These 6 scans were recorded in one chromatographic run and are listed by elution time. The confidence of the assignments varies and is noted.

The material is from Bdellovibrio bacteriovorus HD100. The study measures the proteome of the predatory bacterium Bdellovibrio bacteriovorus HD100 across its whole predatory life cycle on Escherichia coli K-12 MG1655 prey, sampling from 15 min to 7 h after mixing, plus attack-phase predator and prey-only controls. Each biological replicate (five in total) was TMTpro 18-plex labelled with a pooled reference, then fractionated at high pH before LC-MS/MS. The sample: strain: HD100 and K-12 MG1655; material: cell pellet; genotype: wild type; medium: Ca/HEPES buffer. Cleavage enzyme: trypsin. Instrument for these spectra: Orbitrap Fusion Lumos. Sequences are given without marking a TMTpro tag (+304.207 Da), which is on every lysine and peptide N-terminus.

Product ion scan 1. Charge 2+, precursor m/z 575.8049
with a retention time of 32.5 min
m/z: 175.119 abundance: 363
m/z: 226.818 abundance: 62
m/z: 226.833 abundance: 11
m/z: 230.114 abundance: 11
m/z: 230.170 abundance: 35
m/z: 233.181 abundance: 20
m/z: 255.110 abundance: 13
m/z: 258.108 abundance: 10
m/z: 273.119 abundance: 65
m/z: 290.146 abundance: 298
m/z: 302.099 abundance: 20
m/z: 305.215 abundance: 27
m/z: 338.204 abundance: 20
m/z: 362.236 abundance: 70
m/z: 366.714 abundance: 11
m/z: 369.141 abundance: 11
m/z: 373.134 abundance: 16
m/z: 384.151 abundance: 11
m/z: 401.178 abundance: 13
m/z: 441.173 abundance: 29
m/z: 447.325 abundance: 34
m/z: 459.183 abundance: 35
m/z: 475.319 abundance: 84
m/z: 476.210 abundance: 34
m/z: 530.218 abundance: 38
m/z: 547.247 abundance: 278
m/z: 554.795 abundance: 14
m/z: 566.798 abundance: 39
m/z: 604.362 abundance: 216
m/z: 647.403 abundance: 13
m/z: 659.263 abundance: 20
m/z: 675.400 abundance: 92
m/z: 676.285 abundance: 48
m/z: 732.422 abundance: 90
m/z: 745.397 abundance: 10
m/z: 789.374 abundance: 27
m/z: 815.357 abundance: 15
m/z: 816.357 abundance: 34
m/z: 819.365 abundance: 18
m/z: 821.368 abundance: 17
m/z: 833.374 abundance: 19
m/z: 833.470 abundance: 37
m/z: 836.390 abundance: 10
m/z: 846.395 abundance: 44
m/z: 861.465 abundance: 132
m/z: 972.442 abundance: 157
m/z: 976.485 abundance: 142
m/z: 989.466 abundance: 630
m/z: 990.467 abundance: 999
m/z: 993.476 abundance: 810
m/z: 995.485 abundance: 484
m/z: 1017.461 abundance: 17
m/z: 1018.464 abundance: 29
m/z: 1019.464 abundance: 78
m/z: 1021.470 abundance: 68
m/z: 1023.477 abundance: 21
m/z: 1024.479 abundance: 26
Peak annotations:
m/z 175.119: y1
m/z 258.108: int(EAG)
m/z 273.119: y2-NH3
m/z 290.146: y2
m/z 302.099: int(GED)
m/z 305.215: cleaved tag
m/z 362.236: b1
m/z 373.134: int(AGED)
m/z 401.178: y3-H2O
m/z 447.325: a2
m/z 459.183: y4-NH3
m/z 475.319: b2
m/z 476.210: y4
m/z 530.218: y5-NH3
m/z 547.247: y5
m/z 566.798: parent-H2O^2+
m/z 604.362: b3
m/z 647.403: a4
m/z 659.263: y6-NH3
m/z 675.400: b4
m/z 676.285: y6
m/z 732.422: b5
m/z 789.374: y7
m/z 833.470: a6
m/z 861.465: b6
m/z 976.485: b7
Ranked matches:
#1 GIEAGEDR - 0.99
Mods: only the fixed ones
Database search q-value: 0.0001
Protein's organism: Bdellovibrio bacteriovorus

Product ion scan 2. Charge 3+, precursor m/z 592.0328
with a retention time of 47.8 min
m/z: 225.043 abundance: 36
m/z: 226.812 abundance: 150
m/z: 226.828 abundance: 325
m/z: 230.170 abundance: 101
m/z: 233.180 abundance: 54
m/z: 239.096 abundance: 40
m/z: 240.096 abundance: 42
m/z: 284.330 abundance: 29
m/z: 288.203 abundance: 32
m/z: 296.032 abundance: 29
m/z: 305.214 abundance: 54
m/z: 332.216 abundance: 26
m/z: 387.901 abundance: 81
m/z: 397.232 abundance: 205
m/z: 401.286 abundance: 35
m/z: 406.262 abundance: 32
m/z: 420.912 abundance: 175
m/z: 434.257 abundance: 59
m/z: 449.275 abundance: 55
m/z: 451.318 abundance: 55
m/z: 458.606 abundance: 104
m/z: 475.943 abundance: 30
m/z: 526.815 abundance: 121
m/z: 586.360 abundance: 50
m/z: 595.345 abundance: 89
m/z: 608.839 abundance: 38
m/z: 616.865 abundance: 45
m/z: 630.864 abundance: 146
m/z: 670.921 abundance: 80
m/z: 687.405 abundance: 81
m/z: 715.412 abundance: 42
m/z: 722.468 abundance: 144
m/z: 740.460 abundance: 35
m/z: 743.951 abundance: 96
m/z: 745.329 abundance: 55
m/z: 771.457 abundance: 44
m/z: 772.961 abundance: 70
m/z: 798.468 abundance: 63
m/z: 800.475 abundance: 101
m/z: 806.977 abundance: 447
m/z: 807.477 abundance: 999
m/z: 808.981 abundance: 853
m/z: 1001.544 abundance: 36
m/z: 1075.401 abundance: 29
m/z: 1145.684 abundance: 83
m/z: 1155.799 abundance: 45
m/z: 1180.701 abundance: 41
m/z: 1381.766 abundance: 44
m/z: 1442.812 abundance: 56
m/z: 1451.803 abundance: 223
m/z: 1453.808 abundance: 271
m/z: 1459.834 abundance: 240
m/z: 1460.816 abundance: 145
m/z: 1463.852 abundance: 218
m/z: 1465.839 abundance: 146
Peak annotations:
m/z 288.203: y2
m/z 305.214: cleaved tag
m/z 401.286: y3
m/z 406.262: a1
m/z 434.257: b1
m/z 526.815: b4^2+
m/z 586.360: parent-NH3^3+
m/z 595.345: b5^2+
m/z 630.864: b6^2+
m/z 670.921: y9^2+
m/z 687.405: b7^2+
m/z 722.468: y6
m/z 743.951: b8^2+
Ranked matches:
#1 EGKEHAILLR - 0.99
Mods: only the fixed ones
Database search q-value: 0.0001
Protein's organism: Bdellovibrio bacteriovorus

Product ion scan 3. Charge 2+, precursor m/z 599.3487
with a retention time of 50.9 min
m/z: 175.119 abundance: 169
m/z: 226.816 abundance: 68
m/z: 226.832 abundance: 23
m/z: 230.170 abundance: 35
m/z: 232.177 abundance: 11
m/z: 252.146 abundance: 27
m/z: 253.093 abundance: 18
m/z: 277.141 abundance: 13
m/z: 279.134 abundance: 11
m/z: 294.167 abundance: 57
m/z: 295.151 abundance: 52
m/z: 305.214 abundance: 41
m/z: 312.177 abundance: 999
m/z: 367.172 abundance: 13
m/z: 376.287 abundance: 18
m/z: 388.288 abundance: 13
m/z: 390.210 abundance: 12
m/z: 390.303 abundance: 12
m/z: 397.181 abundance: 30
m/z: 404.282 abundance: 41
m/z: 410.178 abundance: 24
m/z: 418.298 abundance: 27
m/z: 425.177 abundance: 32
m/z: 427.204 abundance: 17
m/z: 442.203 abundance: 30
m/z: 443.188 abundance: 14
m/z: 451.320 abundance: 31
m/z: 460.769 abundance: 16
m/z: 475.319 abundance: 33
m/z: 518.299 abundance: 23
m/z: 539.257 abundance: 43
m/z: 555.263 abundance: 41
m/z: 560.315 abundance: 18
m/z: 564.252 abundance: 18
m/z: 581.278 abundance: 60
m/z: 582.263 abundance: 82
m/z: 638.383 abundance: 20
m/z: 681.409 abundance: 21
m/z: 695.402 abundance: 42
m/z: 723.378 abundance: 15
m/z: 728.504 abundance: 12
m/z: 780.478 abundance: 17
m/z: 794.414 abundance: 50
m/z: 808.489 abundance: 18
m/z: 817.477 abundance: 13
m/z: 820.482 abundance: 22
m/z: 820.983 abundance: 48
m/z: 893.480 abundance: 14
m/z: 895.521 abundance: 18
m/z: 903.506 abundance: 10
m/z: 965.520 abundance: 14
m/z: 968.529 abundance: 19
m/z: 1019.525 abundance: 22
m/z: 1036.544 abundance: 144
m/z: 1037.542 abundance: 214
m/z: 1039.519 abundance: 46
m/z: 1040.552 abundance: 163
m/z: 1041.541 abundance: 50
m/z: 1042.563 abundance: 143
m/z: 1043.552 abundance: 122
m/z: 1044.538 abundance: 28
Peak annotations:
m/z 175.119: y1
m/z 305.214: cleaved tag
m/z 376.287: a1
m/z 390.210: y4
m/z 404.282: b1
m/z 475.319: b2
m/z 560.315: y6
m/z 638.383: b3
m/z 695.402: b4
m/z 723.378: y7
m/z 794.414: y8
m/z 808.489: b5
m/z 895.521: b6
Ranked matches:
#1 VAYGLSAGR - 0.90
Mods: only the fixed ones
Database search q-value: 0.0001
Protein's organism: Bdellovibrio bacteriovorus

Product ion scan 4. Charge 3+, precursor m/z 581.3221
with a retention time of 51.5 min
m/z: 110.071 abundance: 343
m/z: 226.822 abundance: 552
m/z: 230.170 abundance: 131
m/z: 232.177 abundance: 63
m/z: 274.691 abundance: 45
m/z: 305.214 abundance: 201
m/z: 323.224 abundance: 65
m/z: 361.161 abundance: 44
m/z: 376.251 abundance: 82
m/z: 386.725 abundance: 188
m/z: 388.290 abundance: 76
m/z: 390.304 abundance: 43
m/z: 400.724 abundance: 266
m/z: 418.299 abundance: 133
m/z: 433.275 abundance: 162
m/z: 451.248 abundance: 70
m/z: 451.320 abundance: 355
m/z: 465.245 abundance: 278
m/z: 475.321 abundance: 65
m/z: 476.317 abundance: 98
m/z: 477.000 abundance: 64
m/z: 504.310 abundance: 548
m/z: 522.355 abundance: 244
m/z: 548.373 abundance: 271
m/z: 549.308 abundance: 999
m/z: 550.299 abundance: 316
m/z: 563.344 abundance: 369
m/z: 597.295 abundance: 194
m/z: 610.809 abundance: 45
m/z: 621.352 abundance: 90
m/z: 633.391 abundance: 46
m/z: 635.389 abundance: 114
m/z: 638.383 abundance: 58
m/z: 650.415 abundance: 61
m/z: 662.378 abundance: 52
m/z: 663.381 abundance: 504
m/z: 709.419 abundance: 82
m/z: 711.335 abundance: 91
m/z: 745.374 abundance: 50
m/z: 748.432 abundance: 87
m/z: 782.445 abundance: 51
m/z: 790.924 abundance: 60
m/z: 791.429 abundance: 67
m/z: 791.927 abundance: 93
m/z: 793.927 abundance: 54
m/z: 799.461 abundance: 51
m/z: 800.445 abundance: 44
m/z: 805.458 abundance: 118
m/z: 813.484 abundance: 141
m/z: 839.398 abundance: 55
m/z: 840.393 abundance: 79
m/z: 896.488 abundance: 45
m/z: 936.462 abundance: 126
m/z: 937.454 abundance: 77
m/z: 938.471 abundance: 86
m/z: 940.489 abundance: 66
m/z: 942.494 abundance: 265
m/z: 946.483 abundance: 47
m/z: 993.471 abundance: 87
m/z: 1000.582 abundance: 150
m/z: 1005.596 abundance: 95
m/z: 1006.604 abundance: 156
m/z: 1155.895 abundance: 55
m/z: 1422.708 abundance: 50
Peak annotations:
m/z 110.071: immonium H
m/z 305.214: cleaved tag
m/z 400.724: b4^2+
m/z 451.320: y1
m/z 465.245: b5^2+
m/z 522.355: y2
m/z 550.299: b2
m/z 610.809: b7^2+
m/z 633.391: y3-NH3
m/z 635.389: a3
m/z 650.415: y3
m/z 663.381: b3
m/z 800.445: b4
m/z 813.484: y4
Ranked matches:
#1 MNIHEYQAK - 0.50
#2 MNLHEYQAK - 0.50
Probably mixed in: AGAPFGPGANPMHGR (3+), giving b2 433.275, b3 504.310, y5 597.295, y6 711.335, b5 748.432, b6 805.458, y8 839.398, y10 993.471

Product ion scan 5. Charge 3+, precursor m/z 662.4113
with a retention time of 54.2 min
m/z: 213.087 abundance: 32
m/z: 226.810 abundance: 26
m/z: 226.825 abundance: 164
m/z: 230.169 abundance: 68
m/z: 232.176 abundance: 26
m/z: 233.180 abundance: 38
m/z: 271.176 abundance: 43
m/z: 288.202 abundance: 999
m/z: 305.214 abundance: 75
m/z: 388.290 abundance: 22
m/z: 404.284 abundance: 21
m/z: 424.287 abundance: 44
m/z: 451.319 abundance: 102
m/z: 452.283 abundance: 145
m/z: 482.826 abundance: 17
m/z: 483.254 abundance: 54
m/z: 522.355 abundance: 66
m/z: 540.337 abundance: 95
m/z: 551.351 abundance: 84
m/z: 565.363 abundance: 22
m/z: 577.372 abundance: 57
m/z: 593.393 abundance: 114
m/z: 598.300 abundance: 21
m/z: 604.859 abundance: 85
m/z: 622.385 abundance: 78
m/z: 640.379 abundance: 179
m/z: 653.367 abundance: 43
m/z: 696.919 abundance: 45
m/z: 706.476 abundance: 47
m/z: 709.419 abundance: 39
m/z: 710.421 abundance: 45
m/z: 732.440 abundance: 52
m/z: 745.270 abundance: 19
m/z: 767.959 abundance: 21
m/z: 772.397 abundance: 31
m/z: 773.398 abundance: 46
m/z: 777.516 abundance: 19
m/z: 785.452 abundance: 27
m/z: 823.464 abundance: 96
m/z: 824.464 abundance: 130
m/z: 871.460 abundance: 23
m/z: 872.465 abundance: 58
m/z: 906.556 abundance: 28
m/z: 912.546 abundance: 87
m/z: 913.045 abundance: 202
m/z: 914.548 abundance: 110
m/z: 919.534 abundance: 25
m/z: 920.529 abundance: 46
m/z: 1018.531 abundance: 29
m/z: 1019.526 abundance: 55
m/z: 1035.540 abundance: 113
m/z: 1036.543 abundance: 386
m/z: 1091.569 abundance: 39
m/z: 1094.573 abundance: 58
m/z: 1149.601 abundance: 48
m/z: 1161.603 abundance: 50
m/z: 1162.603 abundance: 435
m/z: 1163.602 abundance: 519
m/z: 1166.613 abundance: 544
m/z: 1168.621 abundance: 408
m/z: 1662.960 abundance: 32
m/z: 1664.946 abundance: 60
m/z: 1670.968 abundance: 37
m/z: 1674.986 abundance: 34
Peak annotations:
m/z 305.214: cleaved tag
m/z 451.319: y1
m/z 482.826: b3^2+
m/z 522.355: y2
m/z 540.337: b4^2+
m/z 593.393: y3
m/z 604.859: b5^2+
m/z 640.379: b6^2+
m/z 696.919: b7^2+
m/z 706.476: y4
m/z 732.440: b8^2+
m/z 767.959: b9^2+
m/z 777.516: y5
m/z 906.556: y6
Ranked matches:
#1 KLNDEAIAAK - 0.90
Mods: only the fixed ones
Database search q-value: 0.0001
Protein's organism: Bdellovibrio bacteriovorus

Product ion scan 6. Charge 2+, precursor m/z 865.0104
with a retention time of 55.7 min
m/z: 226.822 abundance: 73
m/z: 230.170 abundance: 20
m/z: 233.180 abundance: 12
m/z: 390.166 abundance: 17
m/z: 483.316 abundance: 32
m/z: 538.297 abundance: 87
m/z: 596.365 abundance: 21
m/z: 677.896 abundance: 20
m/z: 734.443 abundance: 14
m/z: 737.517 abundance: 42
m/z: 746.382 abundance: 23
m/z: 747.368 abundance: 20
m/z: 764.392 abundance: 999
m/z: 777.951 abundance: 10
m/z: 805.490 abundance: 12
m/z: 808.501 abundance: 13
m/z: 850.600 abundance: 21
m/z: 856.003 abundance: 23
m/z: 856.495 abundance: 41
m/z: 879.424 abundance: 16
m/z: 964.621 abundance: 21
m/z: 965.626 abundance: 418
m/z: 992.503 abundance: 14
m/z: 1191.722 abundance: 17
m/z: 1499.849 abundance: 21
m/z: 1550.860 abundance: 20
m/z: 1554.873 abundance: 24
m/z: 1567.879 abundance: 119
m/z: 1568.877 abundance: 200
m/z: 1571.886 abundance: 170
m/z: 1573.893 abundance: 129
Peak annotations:
m/z 390.166: int(PEY)
m/z 538.297: y4
m/z 596.365: b5^2+
m/z 677.896: b6^2+
m/z 734.443: b7^2+
m/z 737.517: b1
m/z 746.382: y6-H2O
m/z 747.368: y6-NH3
m/z 764.392: y6
m/z 777.951: b8^2+
m/z 850.600: b2
m/z 856.003: parent-H2O^2+
m/z 856.495: parent-NH3^2+
m/z 879.424: y7
m/z 965.626: b3
m/z 992.503: y8
m/z 1191.722: b5
Ranked matches:
#1 KIDPEYLSR - 0.99
Mods: only the fixed ones
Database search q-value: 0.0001
Protein's organism: Bdellovibrio bacteriovorus